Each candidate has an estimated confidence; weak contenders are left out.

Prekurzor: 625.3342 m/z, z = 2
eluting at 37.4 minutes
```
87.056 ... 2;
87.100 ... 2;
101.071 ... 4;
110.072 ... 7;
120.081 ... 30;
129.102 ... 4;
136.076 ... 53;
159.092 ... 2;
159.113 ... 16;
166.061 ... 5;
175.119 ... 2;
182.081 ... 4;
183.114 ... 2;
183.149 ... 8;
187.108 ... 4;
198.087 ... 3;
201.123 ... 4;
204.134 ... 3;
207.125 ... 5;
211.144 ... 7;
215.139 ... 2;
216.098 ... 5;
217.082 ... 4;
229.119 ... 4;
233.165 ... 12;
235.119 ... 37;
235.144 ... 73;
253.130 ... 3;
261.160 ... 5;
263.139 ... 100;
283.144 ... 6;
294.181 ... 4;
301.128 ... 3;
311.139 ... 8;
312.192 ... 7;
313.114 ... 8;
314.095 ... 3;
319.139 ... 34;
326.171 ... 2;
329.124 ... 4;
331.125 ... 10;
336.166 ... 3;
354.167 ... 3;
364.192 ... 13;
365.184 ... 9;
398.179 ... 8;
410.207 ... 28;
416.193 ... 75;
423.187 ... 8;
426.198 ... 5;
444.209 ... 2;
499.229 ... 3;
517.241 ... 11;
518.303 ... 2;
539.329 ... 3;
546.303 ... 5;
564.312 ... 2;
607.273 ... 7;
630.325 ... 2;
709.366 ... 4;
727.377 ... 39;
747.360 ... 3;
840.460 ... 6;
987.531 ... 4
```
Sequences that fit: {"VYFLPITPHY": 0.99}
Elemental formula: C64H88N12O14
Error: -0.4 ppm
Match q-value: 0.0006
Taxon: Homo sapiens
Measured neutral mass: 1248.654 Da
Peptide ends: one end was not made by the enzyme
Order taken from the database: V1-Y2
Fragment annotation: immonium H at 110.072 | immonium F at 120.081 | immonium Y at 136.076 | y1 at 182.081 | internal LP-CO at 183.149 | internal PH-CO at 207.125 | internal LP at 211.144 | internal IT at 215.139 | internal FL-CO at 233.165 | internal PH at 235.119 | a2 at 235.144 | internal FL at 261.160 | b2 at 263.139 | internal YF-CO at 283.144 | internal PIT-H2O at 294.181 | y2-H2O at 301.128 | internal YF at 311.139 | internal PIT at 312.192 | y2 at 319.139 | internal TPH at 336.166 | y6^2+ at 364.192 | y3-H2O at 398.179 | b3 at 410.207 | y3 at 416.193 | y4-H2O at 499.229 | y4 at 517.241 | internal PITPH at 546.303 | y5 at 630.325 | y6-H2O at 709.366 | y6 at 727.377 | y7 at 840.460 | y8 at 987.531

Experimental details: Sample organism: Homo sapiens. Proteins were subjected to digestion with trypsin. The instrument in this experiment was Q Exactive; ions were fragmented by HCD.